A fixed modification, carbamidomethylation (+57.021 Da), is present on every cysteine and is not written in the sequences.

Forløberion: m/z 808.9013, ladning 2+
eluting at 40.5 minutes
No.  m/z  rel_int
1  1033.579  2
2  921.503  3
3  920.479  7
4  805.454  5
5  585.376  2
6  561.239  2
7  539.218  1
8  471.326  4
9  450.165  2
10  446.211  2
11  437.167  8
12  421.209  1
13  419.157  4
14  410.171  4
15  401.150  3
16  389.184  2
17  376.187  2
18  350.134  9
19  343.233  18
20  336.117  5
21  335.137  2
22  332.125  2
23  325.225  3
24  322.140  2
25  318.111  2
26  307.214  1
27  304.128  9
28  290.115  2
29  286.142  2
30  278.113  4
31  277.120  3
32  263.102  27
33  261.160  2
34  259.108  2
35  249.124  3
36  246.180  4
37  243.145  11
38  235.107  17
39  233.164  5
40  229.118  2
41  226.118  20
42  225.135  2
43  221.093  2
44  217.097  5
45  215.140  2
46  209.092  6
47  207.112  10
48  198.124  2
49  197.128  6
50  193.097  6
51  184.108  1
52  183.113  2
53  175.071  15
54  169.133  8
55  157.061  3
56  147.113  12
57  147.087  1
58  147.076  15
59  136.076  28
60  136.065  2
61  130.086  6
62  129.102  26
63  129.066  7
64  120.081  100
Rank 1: SSFDFIDGYNKPVK (99%)
Mods: none | Calculated mass: 1615.7882 Da | Precursor mass error: -0.1 ppm | Intensity explained: 84% | Backbone bonds with an ion: 11 of 13 | Neutral mass: 1615.788 Da
Peak assignments:
imm F: 120.081
y1-H2O: 129.102
y1-NH3: 130.086
imm Y: 136.076
a2: 147.076
y1: 147.113
b2-H2O: 157.061
int(PV-CO): 169.133
b2: 175.071
int(GY-CO): 193.097
int(PV): 197.128
int(SF-CO): 207.112
int(SF-H2O): 217.097
int(GY): 221.093
int(ID): 229.118
int(FI-CO): 233.164
int(SF): 235.107
int(NK): 243.145
y2: 246.180
int(FI): 261.160
int(FD): 263.102
int(YN): 278.113
b3-H2O: 304.128
b3: 322.140
y3-H2O: 325.225
int(SFD-H2O): 332.125
int(GYN): 335.137
int(DGY): 336.117
y3: 343.233
int(SFD): 350.134
int(DFI): 376.187
int(FDF): 410.171
b4-H2O: 419.157
b4: 437.167
y4: 471.326
y5: 585.376
y7: 805.454
y8: 920.479
y9: 1033.579

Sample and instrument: Proteins were digested with trypsin. Precursor fragmentation: HCD.